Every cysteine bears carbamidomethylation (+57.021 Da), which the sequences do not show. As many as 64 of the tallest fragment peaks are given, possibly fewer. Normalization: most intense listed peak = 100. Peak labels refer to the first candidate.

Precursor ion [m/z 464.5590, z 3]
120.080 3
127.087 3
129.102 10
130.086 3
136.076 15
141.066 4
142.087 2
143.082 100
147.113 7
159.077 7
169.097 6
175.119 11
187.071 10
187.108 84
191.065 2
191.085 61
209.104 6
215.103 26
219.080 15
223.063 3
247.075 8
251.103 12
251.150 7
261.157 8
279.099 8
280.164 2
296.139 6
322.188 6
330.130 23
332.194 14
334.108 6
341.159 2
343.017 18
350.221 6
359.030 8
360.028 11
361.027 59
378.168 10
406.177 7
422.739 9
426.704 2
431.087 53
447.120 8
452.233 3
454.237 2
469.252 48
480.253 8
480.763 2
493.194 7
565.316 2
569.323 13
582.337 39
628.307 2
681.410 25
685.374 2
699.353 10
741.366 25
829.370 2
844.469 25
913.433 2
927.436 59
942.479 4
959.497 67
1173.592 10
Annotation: 147.113 is y1 +K; 261.157 is y2 +N; 332.194 is y3 +A; 469.252 is y4 +H; 582.337 is y5 +L; 681.410 is y6 +V; 844.469 is y7 +Y; 422.739 is y7(2+); 959.497 is y8 +D; 480.253 is y8(2+); 1173.592 is y10 +DV; 219.080 is b2 +SM; 334.108 is b3 +D; 129.102 is y1-H2O; 130.086 is y1-NH3; 565.316 is y5-NH3; 942.479 is y8-NH3; 191.085 is a2; 322.188 is internal LHA; 330.130 is internal DVD; 350.221 is internal VLH; 378.168 is internal VDY; 493.194 is internal DVDY; 136.076 is Y immonium
Putative IDs:
- SMDVDYVLHANK (prob. 0.99)
Modified residues: none | Elemental formula: C60H94N16O20S | Matched intensity: 42% | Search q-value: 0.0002 | Protein's organism: Trichoplusia ni

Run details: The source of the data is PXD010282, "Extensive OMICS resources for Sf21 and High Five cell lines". The study's record names Spodoptera frugiperda and Trichoplusia ni. Experimental condition: strain: High Five; material: cells; extract: tryptic peptides, high pH reversed-phase prefractionated; method: MaxQuant Andromeda peak list, HCD FTMS. The peptides result from digestion with trypsin. Note that fragments of known charge are reported as if singly charged.